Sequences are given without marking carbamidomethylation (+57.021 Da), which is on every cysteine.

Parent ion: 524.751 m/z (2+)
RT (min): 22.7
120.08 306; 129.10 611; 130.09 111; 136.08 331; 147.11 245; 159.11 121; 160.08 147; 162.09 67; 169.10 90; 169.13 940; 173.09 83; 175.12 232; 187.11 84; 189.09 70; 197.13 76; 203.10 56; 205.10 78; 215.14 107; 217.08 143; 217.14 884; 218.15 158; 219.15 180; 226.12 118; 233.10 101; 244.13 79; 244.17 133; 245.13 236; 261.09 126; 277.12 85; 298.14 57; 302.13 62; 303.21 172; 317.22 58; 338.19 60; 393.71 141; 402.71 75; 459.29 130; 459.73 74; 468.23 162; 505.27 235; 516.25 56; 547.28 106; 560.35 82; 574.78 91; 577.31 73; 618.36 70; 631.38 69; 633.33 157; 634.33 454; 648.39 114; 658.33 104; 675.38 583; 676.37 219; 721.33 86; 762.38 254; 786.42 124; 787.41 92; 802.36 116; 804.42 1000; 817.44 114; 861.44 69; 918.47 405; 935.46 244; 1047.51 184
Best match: VFNEGEEPK (fairly high, 90%)
PTMs: none; Calculated mass: 1047.4873 Da; Share of listed intensity explained: 14%; Backbone bonds with an ion: 3 of 8
Labelled peaks:
147.11  y1
244.17  y2
802.36  y7
129.10  y1-H2O
130.09  y1-NH3
219.15  a2
120.08  imm(F)

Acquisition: Sample details: organism: Metallosphaera javensis; material: whole cells; treatment: none (host monoculture). The proteins underwent trypsin digestion. Instrument used: Orbitrap Exploris 480. Fragmentation used: HCD.